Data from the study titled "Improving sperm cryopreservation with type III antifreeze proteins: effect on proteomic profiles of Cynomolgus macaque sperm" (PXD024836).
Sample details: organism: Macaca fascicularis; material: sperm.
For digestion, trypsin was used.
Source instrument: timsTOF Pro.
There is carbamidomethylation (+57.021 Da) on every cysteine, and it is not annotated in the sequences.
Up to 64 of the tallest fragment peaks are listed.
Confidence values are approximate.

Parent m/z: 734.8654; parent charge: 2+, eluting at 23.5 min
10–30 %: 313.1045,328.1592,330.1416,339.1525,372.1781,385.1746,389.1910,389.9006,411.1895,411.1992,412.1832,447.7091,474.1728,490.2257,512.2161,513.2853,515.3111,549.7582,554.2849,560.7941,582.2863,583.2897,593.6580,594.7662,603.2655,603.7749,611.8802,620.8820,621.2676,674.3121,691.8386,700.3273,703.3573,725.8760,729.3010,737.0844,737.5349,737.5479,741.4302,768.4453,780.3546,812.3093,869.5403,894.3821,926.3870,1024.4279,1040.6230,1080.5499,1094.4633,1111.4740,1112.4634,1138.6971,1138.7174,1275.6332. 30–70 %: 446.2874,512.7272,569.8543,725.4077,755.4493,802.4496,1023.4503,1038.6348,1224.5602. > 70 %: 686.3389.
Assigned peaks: 446.29 = y4+, 802.45 = y7+ +INE, 1080.55 = y9+ +YD, 686.34 = y12++ +PGH, 389.19 = b4+, 780.35 = b7+ +YDI, 447.71 = b8++ +N, 1023.45 = b9+ +E, 603.77 = b11-NH3++, 725.88 = precursor-H2O++
Best hit: PPGHYDINESLVK [tentative, 50%]
Observed mass: 1467.716 Da